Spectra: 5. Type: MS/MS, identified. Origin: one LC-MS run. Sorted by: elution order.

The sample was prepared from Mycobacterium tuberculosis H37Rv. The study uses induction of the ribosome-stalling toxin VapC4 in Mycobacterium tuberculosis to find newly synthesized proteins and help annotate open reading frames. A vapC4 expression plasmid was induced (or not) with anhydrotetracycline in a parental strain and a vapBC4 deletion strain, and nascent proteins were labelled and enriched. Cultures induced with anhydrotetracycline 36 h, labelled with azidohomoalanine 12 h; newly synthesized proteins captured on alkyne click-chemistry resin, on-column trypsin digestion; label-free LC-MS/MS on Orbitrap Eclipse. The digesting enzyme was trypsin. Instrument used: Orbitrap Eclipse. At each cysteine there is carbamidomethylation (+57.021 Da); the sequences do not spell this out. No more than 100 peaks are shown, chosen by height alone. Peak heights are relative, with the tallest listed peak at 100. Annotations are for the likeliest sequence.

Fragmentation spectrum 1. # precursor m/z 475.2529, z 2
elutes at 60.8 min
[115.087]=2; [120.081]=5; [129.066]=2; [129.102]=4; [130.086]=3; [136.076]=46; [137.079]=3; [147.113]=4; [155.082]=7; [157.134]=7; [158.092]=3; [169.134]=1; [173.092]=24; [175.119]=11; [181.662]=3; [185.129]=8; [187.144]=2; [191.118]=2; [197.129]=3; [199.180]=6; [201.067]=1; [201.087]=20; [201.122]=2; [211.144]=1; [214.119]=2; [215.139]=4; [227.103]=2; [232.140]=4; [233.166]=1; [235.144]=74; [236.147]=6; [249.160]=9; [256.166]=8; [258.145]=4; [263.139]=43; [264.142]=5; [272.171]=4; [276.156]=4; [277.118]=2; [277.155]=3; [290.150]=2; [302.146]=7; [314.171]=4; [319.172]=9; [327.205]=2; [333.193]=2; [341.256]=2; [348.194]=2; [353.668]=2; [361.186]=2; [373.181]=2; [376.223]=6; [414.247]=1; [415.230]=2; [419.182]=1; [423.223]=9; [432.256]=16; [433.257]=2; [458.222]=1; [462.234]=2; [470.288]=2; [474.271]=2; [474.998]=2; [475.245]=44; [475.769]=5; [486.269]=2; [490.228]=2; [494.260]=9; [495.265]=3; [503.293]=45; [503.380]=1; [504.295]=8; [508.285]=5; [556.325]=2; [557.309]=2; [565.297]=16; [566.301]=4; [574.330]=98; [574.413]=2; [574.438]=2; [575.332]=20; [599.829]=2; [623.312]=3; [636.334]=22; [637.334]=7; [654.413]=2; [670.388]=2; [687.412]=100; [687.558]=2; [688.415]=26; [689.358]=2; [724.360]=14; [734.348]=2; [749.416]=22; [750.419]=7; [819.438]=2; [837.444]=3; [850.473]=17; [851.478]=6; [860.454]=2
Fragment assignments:
mz,ion
147.113,y1 +K
276.156,y2 +E
423.223,y3 +F
494.260,y4 +A
565.297,y5 +A
636.334,y6 +A
749.416,y7 +L
201.087,b2 +AE
314.171,b3 +L
129.102,y1-H2O
130.086,y1-NH3
258.145,y2-H2O
860.454,y8-H2O
173.092,a2
120.081,imm. F
495.265,y4 M+1
566.301,y5 M+1
637.334,y6 M+1
750.419,y7 M+1
Interpretation: AELAAAFEK
How sure: 99%
Chemical formula: C43H68N10O14
Mass error: -0.4 ppm
Organism: Mycobacterium tuberculosis
Another precursor seems to contribute: VYIAAISGR, 2+, precursor 475.28. Ions: y1 175.119, y2 232.140, b2 263.139, y3 319.172, b3 376.223, y4 432.256, y5 503.293, y6 574.330, y7 687.412, y8 850.473

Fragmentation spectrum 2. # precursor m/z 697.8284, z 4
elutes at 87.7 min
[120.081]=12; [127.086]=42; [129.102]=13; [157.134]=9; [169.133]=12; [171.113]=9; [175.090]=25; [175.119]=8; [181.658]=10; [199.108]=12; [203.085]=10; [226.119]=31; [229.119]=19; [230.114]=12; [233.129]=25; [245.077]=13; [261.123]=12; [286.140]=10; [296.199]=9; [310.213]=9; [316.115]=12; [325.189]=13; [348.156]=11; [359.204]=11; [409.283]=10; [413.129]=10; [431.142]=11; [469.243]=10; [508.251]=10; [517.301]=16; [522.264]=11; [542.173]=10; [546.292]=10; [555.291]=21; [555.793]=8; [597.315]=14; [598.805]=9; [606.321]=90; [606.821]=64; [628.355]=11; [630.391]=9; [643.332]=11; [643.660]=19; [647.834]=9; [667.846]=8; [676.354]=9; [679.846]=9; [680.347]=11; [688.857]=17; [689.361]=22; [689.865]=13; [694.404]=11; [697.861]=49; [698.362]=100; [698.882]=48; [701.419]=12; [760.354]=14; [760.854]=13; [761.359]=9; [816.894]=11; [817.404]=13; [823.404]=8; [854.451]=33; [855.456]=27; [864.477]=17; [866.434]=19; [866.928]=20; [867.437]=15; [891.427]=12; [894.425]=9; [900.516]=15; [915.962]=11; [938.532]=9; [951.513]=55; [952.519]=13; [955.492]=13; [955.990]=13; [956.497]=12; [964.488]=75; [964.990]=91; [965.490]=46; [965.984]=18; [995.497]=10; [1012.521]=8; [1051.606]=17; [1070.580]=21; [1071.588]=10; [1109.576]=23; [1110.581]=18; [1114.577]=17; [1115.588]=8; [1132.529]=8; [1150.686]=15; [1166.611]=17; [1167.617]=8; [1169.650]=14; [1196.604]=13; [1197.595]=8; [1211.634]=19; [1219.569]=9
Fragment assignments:
mz,ion
175.119,y1 +R
359.204,y3 +PS
522.264,y4 +Y
823.404,y7 +TEA
894.425,y8 +A
995.497,y9 +T
1132.529,y10 +H
1219.569,y11 +S
760.354,y13(2+) +YH
816.894,y14(2+) +I
866.434,y15(2+) +V
915.962,y16(2+) +V
964.488,y17(2+) +P
643.332,y17(3+)
676.354,y18(3+) +V
203.085,b2 +AM
955.492,y17-H2O(2+)
175.090,a2
296.199,int(VPV)
316.115,int(EDA)
348.156,int(YPS)
409.283,int(PVVI)
431.142,int(EDAD)
760.854,y13(2+) M+1
761.359,y13(2+) M+2
866.928,y15(2+) M+1
867.437,y15(2+) M+2
955.990,y17-H2O(2+) M+1
956.497,y17-H2O(2+) M+2
964.990,y17(2+) M+1
965.490,y17(2+) M+2
965.984,y17(2+) M+3
Interpretation: AMEDADEVPVVIYHSHTATEAYPSR
How sure: 99%
Chemical formula: C121H182N32O42S
Mass error: +1.2 ppm
Organism: Mycobacterium tuberculosis
Another precursor seems to contribute: LAPYSYALGAEIK, 2+, precursor 698.38. Ions: y5 517.301, y7 701.419, y9 951.513, y10 1114.577, y11 1211.634

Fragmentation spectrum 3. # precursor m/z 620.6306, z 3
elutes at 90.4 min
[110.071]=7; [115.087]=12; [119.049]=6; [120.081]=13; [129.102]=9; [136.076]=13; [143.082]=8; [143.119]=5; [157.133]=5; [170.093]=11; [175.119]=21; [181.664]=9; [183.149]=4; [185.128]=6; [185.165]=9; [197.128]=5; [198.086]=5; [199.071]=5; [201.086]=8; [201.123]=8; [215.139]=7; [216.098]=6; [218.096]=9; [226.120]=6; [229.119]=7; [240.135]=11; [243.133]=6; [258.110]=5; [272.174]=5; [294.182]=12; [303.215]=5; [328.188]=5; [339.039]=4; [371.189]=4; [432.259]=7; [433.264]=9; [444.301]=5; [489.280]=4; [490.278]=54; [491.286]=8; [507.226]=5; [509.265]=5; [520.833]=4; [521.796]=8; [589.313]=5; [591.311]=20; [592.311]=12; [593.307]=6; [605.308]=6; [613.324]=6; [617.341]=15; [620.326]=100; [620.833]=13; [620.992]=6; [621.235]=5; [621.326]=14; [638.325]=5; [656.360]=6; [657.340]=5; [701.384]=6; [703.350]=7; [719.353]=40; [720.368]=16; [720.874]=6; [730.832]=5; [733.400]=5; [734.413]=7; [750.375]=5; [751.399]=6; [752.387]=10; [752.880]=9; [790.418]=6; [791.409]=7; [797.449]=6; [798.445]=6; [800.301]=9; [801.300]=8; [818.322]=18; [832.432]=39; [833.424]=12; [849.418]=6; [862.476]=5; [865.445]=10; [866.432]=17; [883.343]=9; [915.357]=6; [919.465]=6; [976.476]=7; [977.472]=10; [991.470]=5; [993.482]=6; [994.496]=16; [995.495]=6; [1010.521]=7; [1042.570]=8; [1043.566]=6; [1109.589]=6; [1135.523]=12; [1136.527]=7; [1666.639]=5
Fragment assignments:
mz,ion
175.119,y1 +R
490.278,y4 +PFA
605.308,y5 +D
719.353,y6 +N
832.432,y7 +I
1042.570,y9 +PL
521.796,y9(2+)
143.082,b2 +AA
818.322,b8
915.357,b9 +P
800.301,b8-H2O
115.087,a2
120.081,imm. F
491.286,y4 M+1
801.300,b8-H2O M+1
1043.566,y9 M+1
Interpretation: AAETESDNPLINDPFAR
How sure: 99%
Chemical formula: C79H122N22O30
Mass error: +0.1 ppm
Organism: Mycobacterium tuberculosis

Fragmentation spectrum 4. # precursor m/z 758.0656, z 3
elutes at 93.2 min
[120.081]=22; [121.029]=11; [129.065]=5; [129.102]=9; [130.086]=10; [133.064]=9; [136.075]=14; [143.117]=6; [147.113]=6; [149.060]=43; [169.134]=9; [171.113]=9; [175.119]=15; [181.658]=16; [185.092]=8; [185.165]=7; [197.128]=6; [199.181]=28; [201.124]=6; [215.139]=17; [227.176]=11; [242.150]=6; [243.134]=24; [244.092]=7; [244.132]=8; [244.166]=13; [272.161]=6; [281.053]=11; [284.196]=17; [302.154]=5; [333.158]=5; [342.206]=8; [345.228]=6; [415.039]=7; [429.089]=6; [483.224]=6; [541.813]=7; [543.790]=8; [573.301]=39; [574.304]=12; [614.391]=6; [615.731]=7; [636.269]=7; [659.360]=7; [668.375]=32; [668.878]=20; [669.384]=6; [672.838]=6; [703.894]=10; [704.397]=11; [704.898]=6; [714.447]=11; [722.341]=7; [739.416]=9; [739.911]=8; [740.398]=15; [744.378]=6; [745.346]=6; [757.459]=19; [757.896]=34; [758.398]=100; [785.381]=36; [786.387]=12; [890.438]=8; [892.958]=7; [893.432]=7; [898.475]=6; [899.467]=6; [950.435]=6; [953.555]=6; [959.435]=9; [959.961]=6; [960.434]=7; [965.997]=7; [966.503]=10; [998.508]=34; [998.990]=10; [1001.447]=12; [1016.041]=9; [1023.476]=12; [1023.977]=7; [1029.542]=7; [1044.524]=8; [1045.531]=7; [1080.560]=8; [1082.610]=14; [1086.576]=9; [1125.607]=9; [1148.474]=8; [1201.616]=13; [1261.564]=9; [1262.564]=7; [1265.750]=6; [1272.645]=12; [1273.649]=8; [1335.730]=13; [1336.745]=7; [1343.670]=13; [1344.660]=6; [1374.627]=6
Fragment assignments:
mz,ion
147.113,y1 +K
244.166,y2 +P
1029.542,y10
1086.576,y11 +G
543.790,y11(2+)
1201.616,y12 +D
1272.645,y13 +A
1343.670,y14 +A
965.997,y20(2+)
243.134,b2 +LE
342.206,b3 +V
129.102,y1-H2O
130.086,y1-NH3
215.139,a2
120.081,imm. F
966.503,y20(2+) M+1
1273.649,y13 M+1
Interpretation: LEVFNAALAAADGGPTTEATKPK
How sure: 90%
Chemical formula: C100H162N26O34
Mass error: +0.1 ppm
Organism: Mycobacterium tuberculosis

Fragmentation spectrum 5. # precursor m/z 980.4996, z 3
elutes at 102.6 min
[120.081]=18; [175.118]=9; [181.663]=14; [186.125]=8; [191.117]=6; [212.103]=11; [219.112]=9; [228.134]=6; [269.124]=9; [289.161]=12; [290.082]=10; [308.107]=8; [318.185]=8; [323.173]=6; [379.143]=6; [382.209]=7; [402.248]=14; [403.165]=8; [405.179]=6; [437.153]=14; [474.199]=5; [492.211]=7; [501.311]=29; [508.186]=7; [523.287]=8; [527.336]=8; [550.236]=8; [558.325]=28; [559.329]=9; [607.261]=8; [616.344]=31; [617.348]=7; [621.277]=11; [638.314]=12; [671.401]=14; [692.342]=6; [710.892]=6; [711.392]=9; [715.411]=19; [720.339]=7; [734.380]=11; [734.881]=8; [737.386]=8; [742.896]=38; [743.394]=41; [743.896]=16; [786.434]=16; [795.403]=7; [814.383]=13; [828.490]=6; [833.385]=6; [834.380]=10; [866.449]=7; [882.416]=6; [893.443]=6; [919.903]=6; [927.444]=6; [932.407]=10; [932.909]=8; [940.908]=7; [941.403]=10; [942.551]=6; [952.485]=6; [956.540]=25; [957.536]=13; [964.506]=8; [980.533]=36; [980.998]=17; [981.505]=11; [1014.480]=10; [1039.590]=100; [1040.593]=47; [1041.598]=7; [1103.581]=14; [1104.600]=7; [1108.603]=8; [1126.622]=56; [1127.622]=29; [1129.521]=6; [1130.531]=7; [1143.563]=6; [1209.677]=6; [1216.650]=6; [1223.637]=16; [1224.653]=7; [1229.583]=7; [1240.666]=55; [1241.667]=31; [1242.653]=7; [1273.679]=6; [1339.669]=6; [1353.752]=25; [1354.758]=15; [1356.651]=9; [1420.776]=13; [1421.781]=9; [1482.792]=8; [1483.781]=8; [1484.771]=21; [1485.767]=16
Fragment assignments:
mz,ion
501.311,y5
558.325,y6 +G
671.401,y7 +I
786.434,y8 +D
956.540,y10 +GL
1103.581,y11 +M[Oxidation]
1216.650,y12 +L
1273.679,y13 +G
1484.771,y15 +PN
742.896,y15(2+)
219.112,b2 +FA
405.179,b4 +AD
492.211,b5 +S
814.383,b8 +PPQ
1014.480,b10 +TV
1129.521,b11 +D
1356.651,b14 +VGA
1420.776,y15-CH4SO
710.892,y15-CH4SO(2+)
734.380,y15-NH3(2+)
474.199,b5-H2O
191.117,a2
212.103,int(GPG)
228.134,int(VGA)
269.124,int(PNG)
323.173,int(PPQ)
382.209,int(AVPN)
523.287,int(PPQTV)
638.314,int(PPQTVD)
120.081,imm. F
559.329,y6 M+1
711.392,y15-CH4SO(2+) M+1
734.881,y15-NH3(2+) M+1
743.394,y15(2+) M+1
743.896,y15(2+) M+2
957.536,y10 M+1
1130.531,b11 M+1
1421.781,y15-CH4SO M+1
1485.767,y15 M+1
Interpretation: FAADSPPQTVDVGAVPNGLM[Oxidation]GLDIGPGSIK
How sure: 99%
Chemical formula: C129H207N33O43S
Mass error: +0.8 ppm
Organism: Mycobacterium tuberculosis